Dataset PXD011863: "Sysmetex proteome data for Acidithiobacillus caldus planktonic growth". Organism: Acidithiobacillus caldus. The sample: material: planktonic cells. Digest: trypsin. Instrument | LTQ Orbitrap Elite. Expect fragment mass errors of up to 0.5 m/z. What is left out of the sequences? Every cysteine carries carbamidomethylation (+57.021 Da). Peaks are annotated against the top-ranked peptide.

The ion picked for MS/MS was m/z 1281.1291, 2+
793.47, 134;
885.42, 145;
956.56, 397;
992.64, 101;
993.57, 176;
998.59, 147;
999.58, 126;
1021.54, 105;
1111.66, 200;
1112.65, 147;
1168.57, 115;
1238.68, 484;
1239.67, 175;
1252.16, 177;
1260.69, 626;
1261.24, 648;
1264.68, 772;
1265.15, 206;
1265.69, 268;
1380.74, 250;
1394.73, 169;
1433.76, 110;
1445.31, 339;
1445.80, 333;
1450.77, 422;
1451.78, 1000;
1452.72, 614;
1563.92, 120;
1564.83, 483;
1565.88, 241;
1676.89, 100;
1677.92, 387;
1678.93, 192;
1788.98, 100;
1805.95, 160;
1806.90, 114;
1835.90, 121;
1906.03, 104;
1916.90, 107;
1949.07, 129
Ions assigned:
992.64  y9
1450.77  y13
1563.92  y14 +I
1676.89  y15 +I
885.42  b8
998.59  b9 +I
1111.66  b10 +I
1168.57  b11 +G
1433.76  y13-NH3
1112.65  b10 isotope
Ranked matches:
1) LAEDNDVQIIGCLQSLELNGMTK, low